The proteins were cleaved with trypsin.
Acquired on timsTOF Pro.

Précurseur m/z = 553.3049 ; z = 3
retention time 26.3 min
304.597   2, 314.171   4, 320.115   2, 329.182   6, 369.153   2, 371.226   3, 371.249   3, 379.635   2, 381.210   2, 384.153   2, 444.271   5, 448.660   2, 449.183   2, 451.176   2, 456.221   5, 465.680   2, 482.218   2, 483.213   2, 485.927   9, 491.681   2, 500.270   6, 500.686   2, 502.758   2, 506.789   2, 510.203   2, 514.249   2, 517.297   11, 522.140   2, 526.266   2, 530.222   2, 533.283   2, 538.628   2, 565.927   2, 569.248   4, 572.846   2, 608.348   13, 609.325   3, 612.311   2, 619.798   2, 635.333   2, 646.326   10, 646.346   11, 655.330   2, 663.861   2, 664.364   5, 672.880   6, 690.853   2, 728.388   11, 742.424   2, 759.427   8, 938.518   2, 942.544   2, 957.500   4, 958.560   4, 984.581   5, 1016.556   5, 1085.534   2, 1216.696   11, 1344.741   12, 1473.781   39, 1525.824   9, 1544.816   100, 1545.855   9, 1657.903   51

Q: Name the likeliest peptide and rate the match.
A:
1. LAEEAKEKLEEQIK (prob. 99%)

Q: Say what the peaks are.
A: b3+ at 314.171, int. EAK at 329.182, y3-NH3+ at 371.226, y7++ at 444.271, y4-NH3+ at 500.270, b9++ at 506.789, b5+ at 514.249, y4+ at 517.297, y10++ at 608.348, y5+ at 646.346, y11-H2O++ at 663.861, y11-NH3++ at 664.364, y11++ at 672.880, b12-H2O++ at 690.853, y12-H2O++ at 728.388, y6+ at 759.427, y8+ at 1016.556, y11+ at 1344.741, y12+ at 1473.781, y13+ at 1544.816, p+ at 1657.903